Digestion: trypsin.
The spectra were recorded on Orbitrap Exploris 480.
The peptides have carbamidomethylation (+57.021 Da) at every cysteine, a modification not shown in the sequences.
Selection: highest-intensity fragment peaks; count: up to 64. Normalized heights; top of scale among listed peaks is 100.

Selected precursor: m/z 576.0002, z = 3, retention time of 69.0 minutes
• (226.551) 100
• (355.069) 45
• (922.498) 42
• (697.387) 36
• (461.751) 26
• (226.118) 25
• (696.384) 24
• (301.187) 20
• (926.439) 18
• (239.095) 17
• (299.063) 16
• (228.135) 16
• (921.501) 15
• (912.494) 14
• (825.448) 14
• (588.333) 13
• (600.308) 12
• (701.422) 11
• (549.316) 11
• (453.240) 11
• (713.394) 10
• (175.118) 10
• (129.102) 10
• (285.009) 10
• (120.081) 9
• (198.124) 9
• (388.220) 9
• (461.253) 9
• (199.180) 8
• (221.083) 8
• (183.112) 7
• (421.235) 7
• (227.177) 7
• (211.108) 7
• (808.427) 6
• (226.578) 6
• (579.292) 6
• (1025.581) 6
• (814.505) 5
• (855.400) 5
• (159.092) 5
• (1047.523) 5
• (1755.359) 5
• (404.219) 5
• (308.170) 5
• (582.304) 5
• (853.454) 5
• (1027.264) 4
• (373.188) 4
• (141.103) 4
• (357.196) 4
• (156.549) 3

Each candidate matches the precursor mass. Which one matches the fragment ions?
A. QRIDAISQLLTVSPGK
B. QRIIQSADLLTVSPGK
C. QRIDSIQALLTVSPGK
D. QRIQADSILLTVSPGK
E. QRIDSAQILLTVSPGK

The answer is C.

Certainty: 0.99
Ion assignments: 129.102: y1-H2O, 301.187: y3, 357.196: b6^2+, 388.220: y4, 421.235: b7^2+, 582.304: b5-H2O, 588.333: y6, 600.308: b5, 701.422: y7, 713.394: b6, 814.505: y8, 912.494: b8, 1025.581: b9